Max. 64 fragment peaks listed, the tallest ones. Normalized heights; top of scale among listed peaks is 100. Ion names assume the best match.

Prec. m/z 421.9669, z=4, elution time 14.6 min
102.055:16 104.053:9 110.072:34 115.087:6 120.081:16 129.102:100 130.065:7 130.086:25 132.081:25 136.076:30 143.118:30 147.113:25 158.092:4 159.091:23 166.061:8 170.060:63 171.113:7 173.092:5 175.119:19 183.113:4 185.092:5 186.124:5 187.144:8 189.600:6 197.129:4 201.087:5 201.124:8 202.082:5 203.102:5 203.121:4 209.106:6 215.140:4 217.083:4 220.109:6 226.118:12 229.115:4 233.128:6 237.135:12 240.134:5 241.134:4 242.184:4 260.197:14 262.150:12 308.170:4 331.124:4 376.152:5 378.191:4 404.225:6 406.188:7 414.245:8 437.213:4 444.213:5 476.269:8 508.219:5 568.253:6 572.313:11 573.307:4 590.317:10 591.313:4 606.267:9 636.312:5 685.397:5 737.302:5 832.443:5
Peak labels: 147.113 is y1 | 260.197 is y2 | 476.269 is y4 | 590.317 is y5 | 832.443 is y7 | 129.102 is y1-H2O | 130.086 is y1-NH3 | 242.184 is y2-H2O | 572.313 is y5-H2O | 203.102 is b3-H2O++ | 308.170 is internal VHA | 331.124 is internal NSE | 437.213 is internal VHAE | 102.055 is immonium E | 104.053 is immonium M | 110.072 is immonium H | 159.091 is immonium W
Peptide matches:
  WVHAEMVNKNSELK [0.90]
Molecular formula: C74H117N21O22S | Calculated mass: 1683.8403 Da | Intensity explained: 41% | Bond coverage: 5 of 13 | Protein match: ATP-dependent DNA helicase Q1 (RECQL, P46063) | Residues: 172-185 | Protein's organism: Homo sapiens | Neutral mass: 1683.838 Da | Order taken from the database: W1-V7, N8-K9, S11-E12

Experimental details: The biological material was derived from Homo sapiens. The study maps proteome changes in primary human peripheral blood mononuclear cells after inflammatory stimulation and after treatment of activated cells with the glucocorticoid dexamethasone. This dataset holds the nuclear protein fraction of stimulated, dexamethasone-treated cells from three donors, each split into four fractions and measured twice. Conditions of this sample: material: peripheral blood mononuclear cells; treatment: inflammatory stimulation plus dexamethasone; extract: nuclear proteins; method: Q Exactive LC-MS/MS. The protease here was trypsin. The spectra were recorded with HCD fragmentation.